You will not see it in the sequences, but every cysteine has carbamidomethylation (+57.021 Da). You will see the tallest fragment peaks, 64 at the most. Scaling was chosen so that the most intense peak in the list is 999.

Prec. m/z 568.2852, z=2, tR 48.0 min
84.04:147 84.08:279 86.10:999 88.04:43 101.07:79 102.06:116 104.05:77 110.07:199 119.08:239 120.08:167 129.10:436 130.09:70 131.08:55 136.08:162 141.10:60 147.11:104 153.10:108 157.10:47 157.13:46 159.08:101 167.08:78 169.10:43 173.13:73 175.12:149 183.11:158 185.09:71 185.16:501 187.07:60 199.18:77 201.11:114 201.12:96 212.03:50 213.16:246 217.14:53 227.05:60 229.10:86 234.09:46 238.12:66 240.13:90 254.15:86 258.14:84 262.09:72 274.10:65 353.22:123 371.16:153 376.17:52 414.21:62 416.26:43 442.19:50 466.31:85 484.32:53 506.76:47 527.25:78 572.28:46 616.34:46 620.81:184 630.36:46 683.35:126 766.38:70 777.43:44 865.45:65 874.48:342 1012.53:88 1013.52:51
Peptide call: TCPFNIVER
Reliability: strong, 90%
Close rivals: none found
Elemental formula: C49H78N14O15S | Error: +5.9 ppm | Cleavages seen: 4 of 8 | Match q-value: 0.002 | Protein: F-box only protein 40 (Fbxo40, P62932) | Location: 668-676 | Organism: Mus musculus | Measured neutral mass: 1134.556 Da | Order not fixed by the main ion series: T1-C2, N5-E8
Annotation:
- y1, 175.12
- y5, 630.36
- y6, 777.43
- y7, 874.48
- b2, 262.09
- a2, 234.09
- E-H2O immonium, 84.04
- L/I immonium, 86.10
- E immonium, 102.06
- F immonium, 120.08

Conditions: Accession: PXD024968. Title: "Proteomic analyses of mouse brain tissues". Biological source: Mus musculus. The sample was digested using trypsin. Run on Q Exactive HF, fragmented with HCD.